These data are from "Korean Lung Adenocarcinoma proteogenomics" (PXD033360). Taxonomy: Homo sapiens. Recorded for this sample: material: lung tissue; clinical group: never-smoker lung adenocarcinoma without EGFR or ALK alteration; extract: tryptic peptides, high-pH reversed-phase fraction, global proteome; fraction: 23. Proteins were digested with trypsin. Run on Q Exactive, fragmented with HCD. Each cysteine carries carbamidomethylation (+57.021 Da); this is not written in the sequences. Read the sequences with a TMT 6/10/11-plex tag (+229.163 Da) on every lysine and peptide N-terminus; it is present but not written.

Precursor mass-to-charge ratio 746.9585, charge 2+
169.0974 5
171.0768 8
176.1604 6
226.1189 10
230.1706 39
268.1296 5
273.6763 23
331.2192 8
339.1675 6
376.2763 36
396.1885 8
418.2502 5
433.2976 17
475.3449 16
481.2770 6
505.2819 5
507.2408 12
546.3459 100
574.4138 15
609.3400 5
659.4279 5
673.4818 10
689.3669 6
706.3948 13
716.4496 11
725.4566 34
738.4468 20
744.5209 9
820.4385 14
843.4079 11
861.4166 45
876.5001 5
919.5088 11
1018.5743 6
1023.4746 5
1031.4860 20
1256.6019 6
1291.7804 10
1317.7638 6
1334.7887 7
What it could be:
1) TSSSR(cit)AVVVK - very likely
Modifications: citrullination on R5; Molecular formula: C59[13C]8H119N15[15N]2O20; Calculated monoisotopic mass: 1491.9026 Da; Matched intensity: 33%; Bond coverage: 8 of 9; Protein match: Keratin, type II cytoskeletal 8 (KRT8, P05787); Residues: 455-464; Organism: Homo sapiens; Observed mass: 1491.902 Da
Fragment assignments:
ion	m/z
cleaved tag	230.1706
b1	331.2192
y1	376.2763
b2	418.2502
y2	475.3449
b3	505.2819
y3	574.4138
y4	673.4818
p-NH3++	738.4468
y5	744.5209
b6	820.4385
b7	919.5088
b8	1018.5743